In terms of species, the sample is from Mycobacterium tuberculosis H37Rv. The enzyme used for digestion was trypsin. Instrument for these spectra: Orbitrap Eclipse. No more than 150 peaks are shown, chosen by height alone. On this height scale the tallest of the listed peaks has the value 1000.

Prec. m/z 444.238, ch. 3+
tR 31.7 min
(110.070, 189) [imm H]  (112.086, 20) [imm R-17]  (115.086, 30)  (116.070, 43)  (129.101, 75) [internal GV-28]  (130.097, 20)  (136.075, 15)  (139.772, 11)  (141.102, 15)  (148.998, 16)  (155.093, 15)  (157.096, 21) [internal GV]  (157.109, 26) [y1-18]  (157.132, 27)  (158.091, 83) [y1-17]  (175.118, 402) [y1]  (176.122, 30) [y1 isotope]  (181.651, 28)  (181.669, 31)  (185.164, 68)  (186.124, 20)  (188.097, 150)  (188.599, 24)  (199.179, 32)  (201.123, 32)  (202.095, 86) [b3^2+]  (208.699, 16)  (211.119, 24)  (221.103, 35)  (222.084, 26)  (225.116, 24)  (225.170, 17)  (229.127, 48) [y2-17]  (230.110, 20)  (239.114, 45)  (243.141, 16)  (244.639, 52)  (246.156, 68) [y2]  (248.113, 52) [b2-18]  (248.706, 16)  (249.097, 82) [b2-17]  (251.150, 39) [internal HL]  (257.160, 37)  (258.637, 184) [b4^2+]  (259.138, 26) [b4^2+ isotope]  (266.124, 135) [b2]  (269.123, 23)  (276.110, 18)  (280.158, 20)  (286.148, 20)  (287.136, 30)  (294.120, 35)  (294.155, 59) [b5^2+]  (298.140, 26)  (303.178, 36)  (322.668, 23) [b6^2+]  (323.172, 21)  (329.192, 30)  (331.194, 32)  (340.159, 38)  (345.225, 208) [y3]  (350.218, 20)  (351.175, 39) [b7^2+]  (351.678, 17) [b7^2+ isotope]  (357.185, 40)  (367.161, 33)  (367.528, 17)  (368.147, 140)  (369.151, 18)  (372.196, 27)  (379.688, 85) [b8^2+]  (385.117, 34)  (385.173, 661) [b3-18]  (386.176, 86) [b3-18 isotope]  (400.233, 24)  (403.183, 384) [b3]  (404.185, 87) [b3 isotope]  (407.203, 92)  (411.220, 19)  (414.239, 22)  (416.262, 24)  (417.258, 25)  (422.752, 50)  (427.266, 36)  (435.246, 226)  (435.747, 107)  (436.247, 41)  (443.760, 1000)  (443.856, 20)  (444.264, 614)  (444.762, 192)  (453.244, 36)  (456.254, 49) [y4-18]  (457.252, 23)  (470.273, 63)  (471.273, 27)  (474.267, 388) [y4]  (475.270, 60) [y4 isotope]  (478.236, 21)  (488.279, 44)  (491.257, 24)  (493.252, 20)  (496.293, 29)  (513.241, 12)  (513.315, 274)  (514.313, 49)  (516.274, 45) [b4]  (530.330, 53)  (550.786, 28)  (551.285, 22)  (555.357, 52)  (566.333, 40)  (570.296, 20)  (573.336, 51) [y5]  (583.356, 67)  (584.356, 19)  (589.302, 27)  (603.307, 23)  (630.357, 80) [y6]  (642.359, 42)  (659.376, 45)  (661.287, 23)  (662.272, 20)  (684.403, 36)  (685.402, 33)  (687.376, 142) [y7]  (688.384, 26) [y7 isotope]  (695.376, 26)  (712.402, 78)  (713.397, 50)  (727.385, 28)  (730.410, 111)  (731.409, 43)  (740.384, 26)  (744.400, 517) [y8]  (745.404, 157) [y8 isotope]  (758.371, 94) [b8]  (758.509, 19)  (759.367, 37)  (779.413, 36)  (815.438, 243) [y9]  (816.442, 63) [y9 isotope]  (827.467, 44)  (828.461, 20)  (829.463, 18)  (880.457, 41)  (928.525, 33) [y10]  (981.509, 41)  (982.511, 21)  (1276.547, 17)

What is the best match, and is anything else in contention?
1. HQHLAGGGVEVAR (99%)
Probable co-eluting peptide: RAELIER (2+, m/z 443.76): 357.185 -> b3, 470.273 -> b4, 530.330 -> y4, 583.356 -> b5, 659.376 -> y5, 712.402 -> b6, 730.410 -> y6